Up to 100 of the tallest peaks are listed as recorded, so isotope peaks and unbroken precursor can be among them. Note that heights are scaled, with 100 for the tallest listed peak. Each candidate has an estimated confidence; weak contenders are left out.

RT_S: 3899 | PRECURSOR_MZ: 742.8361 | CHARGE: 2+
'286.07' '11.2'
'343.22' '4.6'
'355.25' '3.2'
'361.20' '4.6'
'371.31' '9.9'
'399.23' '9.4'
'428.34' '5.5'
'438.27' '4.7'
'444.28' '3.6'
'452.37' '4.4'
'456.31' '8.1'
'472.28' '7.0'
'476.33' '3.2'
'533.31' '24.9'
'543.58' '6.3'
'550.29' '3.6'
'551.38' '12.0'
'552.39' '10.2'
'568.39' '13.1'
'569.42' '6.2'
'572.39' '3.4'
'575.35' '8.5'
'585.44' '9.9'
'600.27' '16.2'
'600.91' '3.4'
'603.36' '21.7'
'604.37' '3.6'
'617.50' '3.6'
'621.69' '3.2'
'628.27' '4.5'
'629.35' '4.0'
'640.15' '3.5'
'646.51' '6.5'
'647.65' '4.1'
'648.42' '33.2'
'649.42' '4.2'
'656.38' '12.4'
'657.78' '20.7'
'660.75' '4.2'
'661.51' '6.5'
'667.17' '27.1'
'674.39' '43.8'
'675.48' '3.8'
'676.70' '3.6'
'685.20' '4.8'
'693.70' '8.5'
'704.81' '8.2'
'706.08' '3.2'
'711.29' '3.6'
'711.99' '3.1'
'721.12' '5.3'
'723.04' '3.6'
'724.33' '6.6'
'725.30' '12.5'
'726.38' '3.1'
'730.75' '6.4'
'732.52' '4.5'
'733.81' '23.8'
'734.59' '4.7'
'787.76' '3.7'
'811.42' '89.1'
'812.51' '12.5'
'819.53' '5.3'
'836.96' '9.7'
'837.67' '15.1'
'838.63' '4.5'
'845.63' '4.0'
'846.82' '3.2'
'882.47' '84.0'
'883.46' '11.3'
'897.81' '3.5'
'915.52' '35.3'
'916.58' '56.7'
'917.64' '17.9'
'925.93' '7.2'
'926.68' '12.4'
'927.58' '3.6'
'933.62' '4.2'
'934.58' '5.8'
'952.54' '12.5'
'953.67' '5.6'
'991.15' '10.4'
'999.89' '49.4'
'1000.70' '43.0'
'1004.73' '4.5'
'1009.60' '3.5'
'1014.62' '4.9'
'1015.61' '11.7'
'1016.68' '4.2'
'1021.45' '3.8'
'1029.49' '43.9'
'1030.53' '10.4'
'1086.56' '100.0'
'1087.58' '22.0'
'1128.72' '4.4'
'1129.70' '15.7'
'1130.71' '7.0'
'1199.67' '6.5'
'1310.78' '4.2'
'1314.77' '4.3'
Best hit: GLDIGFAYDGDADR, near certain
Mods: none
Elemental formula: C64H93N17O24
Calculated monoisotopic mass: 1483.6579 Da
Share of listed intensity explained: 54%
Cleavages seen: 11 of 13
Neutral mass: 1483.658 Da
Peak assignments: [(361.20, "y3 +ADR"), (476.33, "y4 +D"), (533.31, "y5 +G"), (648.42, "y6 +D"), (811.42, "y7 +Y"), (882.47, "y8 +A"), (1029.49, "y9 +F"), (1086.56, "y10 +G"), (1199.67, "y11 +I"), (600.27, "y11^2"), (657.78, "y12^2 +D"), (399.23, "b4"), (456.31, "b5 +G"), (603.36, "b6 +F"), (674.39, "b7 +A"), (952.54, "b9 +YD"), (1009.60, "b10 +G"), (1310.78, "b13 +DAD"), (343.22, "y3-18"), (438.27, "b5-18"), (585.44, "b6-18"), (656.38, "b7-18"), (819.53, "b8-18"), (934.58, "b9-18"), (371.31, "a4"), (428.34, "a5"), (575.35, "a6"), (733.81, "precursor-18^2"), (604.37, "b6+i"), (649.42, "y6+i"), (675.48, "b7+i"), (812.51, "y7+i"), (883.46, "y8+i"), (953.67, "b9+i"), (1030.53, "y9+i"), (1087.58, "y10+i")]

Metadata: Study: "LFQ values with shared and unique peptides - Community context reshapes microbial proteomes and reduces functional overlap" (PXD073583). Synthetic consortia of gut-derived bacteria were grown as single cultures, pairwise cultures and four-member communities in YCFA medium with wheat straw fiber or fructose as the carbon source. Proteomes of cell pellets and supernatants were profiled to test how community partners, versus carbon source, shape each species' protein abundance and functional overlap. The digesting enzyme was trypsin. For these spectra the fragmentation method was CID. The fragment scans are low resolution (about ±0.5 m/z).